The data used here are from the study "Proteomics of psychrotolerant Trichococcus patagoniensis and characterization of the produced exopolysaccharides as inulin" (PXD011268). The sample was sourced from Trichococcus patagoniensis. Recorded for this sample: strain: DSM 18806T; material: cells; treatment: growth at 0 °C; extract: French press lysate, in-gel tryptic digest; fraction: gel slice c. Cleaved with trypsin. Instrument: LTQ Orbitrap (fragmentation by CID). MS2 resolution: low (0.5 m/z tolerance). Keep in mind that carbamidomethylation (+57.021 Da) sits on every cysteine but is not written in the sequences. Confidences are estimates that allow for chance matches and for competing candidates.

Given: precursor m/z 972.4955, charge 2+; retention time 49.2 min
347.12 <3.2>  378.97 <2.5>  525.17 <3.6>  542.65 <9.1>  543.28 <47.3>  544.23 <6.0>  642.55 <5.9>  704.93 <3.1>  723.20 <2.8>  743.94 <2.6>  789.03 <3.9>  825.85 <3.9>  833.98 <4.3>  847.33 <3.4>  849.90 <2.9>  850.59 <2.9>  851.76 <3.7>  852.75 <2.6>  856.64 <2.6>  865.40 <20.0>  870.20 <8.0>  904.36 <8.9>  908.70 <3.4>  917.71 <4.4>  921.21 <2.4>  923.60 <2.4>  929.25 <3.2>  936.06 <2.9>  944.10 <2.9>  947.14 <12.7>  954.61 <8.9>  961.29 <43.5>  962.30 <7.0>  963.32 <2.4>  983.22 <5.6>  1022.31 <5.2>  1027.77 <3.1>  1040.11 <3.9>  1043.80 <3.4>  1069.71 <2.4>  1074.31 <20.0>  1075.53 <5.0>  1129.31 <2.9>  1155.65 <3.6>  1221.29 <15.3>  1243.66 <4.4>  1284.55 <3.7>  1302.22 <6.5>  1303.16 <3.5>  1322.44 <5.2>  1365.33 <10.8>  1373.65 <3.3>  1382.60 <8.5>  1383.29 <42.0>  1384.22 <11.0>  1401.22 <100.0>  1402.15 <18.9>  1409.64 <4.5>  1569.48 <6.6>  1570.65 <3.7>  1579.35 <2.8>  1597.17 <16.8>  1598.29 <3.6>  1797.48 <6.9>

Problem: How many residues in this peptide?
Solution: 17 amino acid residues.

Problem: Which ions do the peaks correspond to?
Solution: y5-H2O at 525.17, y5 at 543.28, y5 iso1 at 544.23, b6-H2O at 704.93, b6 at 723.20, y7 at 789.03, y15²⁺ at 865.40, b7 at 870.20, y8 at 904.36, y9 at 961.29, y9 iso1 at 962.30, b8 at 983.22, b9-H2O at 1022.31, b9 at 1040.11, y10 at 1074.31, y11 at 1221.29, b11 at 1302.22, b11 iso1 at 1303.16, y12 at 1322.44, b12-H2O at 1383.29, b12-H2O iso1 at 1384.22, b12 at 1401.22, b12 iso1 at 1402.15, y13 at 1409.64, b14-H2O at 1579.35, b16 at 1797.48

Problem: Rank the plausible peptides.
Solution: TLCCSTFLGDFVPVSIK
Reliability: 99%
Alternatives: none in contention

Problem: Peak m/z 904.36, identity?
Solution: That's y8 at m/z 904.36, in other words the last 8 residues (DFVPVSIK), charge 1+.

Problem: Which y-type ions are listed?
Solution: y5, y7, y8, y9, y10, y11, y12, y13 and y15.

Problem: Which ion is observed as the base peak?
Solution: m/z 1401.22, ion b12, the first 12 residues (TLCCSTFLGDFV), charge 1+.